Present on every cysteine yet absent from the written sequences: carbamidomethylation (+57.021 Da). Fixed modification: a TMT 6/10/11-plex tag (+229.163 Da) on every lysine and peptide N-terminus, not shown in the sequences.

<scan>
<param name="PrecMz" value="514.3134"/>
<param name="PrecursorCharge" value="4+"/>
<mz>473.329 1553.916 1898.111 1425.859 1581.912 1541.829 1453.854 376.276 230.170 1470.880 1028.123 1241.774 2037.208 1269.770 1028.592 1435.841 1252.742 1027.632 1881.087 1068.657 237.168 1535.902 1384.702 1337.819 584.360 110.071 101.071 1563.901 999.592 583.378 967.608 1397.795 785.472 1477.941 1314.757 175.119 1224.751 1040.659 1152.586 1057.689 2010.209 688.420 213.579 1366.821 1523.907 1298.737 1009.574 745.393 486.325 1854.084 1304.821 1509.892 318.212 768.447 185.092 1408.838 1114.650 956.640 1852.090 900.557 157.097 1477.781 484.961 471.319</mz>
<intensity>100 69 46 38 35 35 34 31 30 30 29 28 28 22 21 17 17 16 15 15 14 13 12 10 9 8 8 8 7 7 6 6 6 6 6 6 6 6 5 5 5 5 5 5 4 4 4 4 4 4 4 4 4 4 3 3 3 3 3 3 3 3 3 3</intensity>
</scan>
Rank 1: GRPSKTPSPSQPK - 90%
Molecular formula: C82[13C]12H159N22[15N]3O25
Calculated mass: 2053.2253 Da
Precursor mass error: -0.4 ppm
Matched intensity: 57%
Cleavages seen: 5 of 12
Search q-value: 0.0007
Protein: Sister chromatid cohesion protein PDS5 homolog B (PDS5B, Q9NTI5)
Observed mass: 2053.224 Da
Order taken from the database: G1-S8
Ion assignments: 376.276: y1 | 473.329: y2 | 237.168: y2(2+) | 688.420: y4 | 785.472: y5 | 1269.770: b8 | 1366.821: b9 | 1453.854: b10 | 1581.912: b11 | 583.378: y3-H2O | 584.360: y3-NH3 | 768.447: y5-NH3 | 967.608: b5-NH3 | 1068.657: b6-NH3 | 1252.742: b8-NH3 | 1435.841: b10-H2O | 1563.901: b11-H2O | 1241.774: a8 | 1425.859: a10 | 1553.916: a11 | 101.071: imm Q | 230.170: cleaved tag

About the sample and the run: The sample analysed here came from Homo sapiens. Recorded for this sample: material: esophageal biopsy; multiplexed: Barrett's esophagus, paired adjacent normal and non-Barrett's control biopsies. Proteins were subjected to digestion with trypsin. The experiment used Q Exactive HF-X as its mass spectrometer. Where isotope peaks gave a fragment's charge, it was converted to its singly charged m/z.